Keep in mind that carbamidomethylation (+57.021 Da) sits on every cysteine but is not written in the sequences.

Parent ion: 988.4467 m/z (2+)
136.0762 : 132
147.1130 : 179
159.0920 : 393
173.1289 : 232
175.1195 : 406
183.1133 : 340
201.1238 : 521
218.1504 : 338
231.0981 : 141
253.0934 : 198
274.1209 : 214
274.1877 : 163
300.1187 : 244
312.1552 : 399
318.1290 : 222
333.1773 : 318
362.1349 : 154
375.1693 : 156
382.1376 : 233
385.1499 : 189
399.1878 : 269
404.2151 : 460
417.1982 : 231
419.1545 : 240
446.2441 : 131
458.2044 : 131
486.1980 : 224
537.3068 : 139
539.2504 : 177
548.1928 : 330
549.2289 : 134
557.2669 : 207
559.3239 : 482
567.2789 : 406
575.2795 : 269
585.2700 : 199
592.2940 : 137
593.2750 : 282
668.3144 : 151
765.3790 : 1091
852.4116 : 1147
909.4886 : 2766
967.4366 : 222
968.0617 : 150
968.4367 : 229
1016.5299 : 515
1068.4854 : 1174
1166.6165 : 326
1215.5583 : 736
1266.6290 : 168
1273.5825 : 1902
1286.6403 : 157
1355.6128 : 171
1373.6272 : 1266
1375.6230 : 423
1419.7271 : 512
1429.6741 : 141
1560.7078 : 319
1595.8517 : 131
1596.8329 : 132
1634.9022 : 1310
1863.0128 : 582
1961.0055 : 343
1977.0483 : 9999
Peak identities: y1 +K (147.1130), y2 +A (218.1504), y3 +D (333.1773), y4 +A (404.2151), y5 +Y (567.2789), y7 +PT (765.3790), y8 +S (852.4116), y9 +D (967.4366), y10 +T (1068.4854), y11 +F (1215.5583), y13 +TG (1373.6272), b2 +VT (201.1238), b4 +ES (417.1982), y13-H2O (1355.6128), b2-H2O (183.1133), b3-H2O (312.1552), b4-H2O (399.1878), b5-H2O (585.2700), a2 (173.1289), int(DSP) (300.1187), int(TES) (318.1290), int(SWT) (375.1693), imm(Y) (136.0762), imm(W) (159.0920), y9 isotope (968.4367)
Best hit: VTESWTGFTDSPTYADAK
Confidence in the match: 99%
Mods: none
Molecular formula: C88H126N20O32
Taxon: Streptomyces rimosus
Measured neutral mass: 1974.879 Da

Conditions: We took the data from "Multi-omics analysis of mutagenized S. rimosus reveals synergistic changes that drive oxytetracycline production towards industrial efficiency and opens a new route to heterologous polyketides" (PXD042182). Sampled organism(s): Streptomyces rimosus subsp. rimosus. Sample details: material: cells. Proteolytic enzyme: trypsin. Acquisition was done on Q Exactive HF. The peak lists were processed by MaxQuant, which moves fragments of known charge to their 1+ m/z.